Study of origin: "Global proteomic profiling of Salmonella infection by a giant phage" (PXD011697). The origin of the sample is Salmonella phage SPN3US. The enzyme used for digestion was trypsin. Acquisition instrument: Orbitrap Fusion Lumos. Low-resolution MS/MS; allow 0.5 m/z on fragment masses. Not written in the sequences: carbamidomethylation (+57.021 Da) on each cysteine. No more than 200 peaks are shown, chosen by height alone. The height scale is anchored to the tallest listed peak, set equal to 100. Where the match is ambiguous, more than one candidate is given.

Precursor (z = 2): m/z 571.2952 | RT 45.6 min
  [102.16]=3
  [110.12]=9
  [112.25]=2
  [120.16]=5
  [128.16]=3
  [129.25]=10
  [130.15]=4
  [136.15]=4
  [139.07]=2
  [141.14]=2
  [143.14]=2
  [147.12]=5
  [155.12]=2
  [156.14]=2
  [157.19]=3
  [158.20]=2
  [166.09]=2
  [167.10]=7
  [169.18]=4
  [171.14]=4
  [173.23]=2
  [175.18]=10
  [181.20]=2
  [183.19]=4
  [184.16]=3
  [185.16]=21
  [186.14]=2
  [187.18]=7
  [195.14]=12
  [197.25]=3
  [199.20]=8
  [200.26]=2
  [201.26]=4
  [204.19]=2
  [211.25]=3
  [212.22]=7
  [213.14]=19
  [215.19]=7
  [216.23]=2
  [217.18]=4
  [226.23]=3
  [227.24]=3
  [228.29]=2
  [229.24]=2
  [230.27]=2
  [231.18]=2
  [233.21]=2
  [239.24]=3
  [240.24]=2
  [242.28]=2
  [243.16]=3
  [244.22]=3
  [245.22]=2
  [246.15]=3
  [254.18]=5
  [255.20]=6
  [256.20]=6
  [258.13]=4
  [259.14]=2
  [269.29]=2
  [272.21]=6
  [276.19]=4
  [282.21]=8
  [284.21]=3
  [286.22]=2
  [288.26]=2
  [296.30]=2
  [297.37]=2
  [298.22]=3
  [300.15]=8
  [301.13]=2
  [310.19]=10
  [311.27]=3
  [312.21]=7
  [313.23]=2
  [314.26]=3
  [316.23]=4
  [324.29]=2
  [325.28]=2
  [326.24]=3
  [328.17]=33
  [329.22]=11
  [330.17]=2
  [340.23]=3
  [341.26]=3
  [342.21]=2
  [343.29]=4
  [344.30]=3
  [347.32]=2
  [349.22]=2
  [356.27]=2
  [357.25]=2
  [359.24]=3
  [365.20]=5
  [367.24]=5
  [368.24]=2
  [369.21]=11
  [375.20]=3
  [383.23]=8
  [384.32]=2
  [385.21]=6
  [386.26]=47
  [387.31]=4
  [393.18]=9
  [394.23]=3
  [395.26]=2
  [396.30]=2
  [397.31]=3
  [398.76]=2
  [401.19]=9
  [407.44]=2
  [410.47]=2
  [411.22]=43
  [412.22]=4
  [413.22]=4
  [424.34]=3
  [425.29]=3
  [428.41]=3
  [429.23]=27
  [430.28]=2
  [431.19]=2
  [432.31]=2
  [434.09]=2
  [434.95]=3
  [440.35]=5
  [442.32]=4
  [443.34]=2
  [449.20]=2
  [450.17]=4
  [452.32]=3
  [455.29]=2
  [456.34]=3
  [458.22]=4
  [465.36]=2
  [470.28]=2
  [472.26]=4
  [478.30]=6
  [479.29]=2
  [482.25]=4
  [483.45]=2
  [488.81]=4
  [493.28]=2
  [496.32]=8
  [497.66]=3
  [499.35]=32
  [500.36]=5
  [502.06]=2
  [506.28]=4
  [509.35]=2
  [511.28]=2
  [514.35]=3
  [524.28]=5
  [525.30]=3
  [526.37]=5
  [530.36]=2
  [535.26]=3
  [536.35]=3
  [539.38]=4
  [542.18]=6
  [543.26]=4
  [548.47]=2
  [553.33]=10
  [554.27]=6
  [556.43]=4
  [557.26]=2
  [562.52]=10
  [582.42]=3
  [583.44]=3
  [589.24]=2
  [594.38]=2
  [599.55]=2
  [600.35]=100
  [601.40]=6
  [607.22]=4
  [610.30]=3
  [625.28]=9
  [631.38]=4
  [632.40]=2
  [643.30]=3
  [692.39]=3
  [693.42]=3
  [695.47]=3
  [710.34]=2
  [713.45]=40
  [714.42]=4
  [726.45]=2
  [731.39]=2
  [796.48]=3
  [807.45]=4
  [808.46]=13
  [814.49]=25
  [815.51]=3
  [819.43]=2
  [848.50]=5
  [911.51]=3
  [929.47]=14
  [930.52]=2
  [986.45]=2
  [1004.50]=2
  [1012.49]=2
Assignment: [Delta:H(2)C(2)]-EGDTLTIGGPR [85%]
PTMs: an acetaldehyde adduct on the N-terminus; Calculated mass: 1140.5775 Da; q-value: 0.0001; Measured neutral mass: 1140.576 Da
Ions assigned: 128.16 a1, 175.18 y1, 185.16 a2, 195.14 b2-18, 213.14 b2, 272.21 y2, 300.15 a3, 310.19 b3-18, 328.17 b3, 329.22 y3, 369.21 y4-17, 386.26 y4, 387.31 y4+i, 401.19 a4, 411.22 b4-18, 412.22 b4-18+i, 429.23 b4, 430.28 b4+i, 499.35 y5, 500.36 y5+i, 524.28 b5-18, 562.52 p-18^2, 582.42 y6-18, 600.35 y6, 601.40 y6+i, 625.28 b6-18, 643.30 b6, 695.47 y7-18, 713.45 y7, 714.42 y7+i, 814.49 y8, 815.51 y8+i, 911.51 y9-18, 929.47 y9, 930.52 y9+i